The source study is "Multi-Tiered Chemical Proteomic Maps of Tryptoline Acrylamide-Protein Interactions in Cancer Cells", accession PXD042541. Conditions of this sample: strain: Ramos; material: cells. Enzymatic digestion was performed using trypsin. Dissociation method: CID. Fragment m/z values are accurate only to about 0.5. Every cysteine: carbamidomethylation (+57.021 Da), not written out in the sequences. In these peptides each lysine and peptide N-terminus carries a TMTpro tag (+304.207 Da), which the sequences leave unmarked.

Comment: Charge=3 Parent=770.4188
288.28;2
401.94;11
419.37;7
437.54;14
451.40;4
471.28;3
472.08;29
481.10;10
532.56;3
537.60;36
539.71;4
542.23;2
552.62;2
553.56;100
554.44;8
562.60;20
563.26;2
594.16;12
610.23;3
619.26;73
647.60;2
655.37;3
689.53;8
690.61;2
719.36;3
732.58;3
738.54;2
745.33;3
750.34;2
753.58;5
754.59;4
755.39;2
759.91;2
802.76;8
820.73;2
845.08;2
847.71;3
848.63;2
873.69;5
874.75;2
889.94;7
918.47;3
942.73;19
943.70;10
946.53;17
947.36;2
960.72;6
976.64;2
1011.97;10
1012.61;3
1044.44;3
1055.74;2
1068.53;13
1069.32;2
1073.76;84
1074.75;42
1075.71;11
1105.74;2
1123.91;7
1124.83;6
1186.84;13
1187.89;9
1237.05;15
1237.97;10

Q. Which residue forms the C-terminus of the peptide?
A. R (arginine).

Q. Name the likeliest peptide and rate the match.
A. VGDLLASYIPEDEALMLR
P(correct): 0.99

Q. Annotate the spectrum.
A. 288.28 -> y_2, 401.94 -> b_5++, 419.37 -> y_3, 437.54 -> b_6++, 481.10 -> b_7++, 532.56 -> y_4, 537.60 -> y_9++, 562.60 -> b_8++, 594.16 -> y_10++, 619.26 -> b_9++, 689.53 -> b_4, 690.61 -> b_4 isotope, 732.58 -> y_6, 802.76 -> b_5, 847.71 -> y_7, 848.63 -> y_7 isotope, 873.69 -> b_6, 874.75 -> b_6 isotope, 942.73 -> b_7-H2O, 943.70 -> b_7-H2O isotope, 960.72 -> b_7, 976.64 -> y_8, 1011.97 -> b_16++, 1068.53 -> b_17++, 1073.76 -> y_9, 1074.75 -> y_9 isotope, 1105.74 -> b_8-H2O, 1123.91 -> b_8, 1186.84 -> y_10, 1187.89 -> y_10 isotope, 1237.05 -> b_9, 1237.97 -> b_9 isotope